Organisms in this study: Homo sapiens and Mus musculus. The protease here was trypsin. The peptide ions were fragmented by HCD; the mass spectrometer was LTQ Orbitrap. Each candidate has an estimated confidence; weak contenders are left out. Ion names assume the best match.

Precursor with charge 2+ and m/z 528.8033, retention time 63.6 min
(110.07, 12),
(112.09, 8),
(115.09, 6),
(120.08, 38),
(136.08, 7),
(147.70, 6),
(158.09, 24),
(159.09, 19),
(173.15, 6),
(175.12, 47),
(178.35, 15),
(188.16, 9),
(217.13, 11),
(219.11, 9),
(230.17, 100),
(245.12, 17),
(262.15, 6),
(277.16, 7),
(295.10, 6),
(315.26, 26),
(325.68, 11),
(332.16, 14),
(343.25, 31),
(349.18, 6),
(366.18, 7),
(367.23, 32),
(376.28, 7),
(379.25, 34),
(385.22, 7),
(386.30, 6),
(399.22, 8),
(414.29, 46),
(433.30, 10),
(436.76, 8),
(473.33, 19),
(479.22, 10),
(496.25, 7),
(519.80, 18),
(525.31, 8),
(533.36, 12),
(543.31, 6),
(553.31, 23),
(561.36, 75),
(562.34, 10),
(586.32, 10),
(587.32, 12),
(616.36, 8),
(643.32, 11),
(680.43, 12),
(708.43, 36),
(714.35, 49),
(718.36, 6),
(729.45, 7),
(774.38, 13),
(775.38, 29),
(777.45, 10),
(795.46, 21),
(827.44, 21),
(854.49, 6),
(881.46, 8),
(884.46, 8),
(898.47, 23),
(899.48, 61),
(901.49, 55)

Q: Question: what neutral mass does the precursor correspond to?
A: Using (m/z − 1.00728) × 2, the mass is 1055.592 Da.

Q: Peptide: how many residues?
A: The peptide is 7 residues long.

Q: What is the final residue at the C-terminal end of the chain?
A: Residue: arginine (R).

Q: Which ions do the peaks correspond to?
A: 175.12 (y1 +R), 262.15 (y2 +S), 349.18 (y3 +S), 496.25 (y4 +F), 643.32 (y5 +F), 714.35 (y6 +A), 343.25 (b1 +[TMT6plex]-I), 414.29 (b2 +A), 561.36 (b3 +F), 708.43 (b4 +F), 795.46 (b5 +S), 158.09 (y1-NH3), 245.12 (y2-NH3), 332.16 (y3-NH3), 479.22 (y4-NH3), 777.45 (b5-H2O), 315.26 (a1), 386.30 (a2), 533.36 (a3), 680.43 (a4), 519.80 (precursor-H2O^2+), 219.11 (internal-AF), 366.18 (internal-AFF), 112.09 (imm R-NH3), 120.08 (imm F), 230.17 (cleaved tag)

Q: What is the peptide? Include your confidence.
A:
#1 [TMT6plex]-IAFFSSR (confidence 0.99)

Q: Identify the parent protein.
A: Histone-lysine N-methyltransferase EHMT2 (EHMT2, Q96KQ7, Homo sapiens), residues 1136 to 1142; the same sequence is also encoded elsewhere (other genes: 1).

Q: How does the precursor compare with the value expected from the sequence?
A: The calculated m/z comes out at 528.8056, for an error of -4.4 ppm.

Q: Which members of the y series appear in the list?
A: y1, y2, y3, y4, y5 and y6.

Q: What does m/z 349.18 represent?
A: The identity of the m/z 349.18 peak is y3: the last 3 residues (SSR), charge 1+.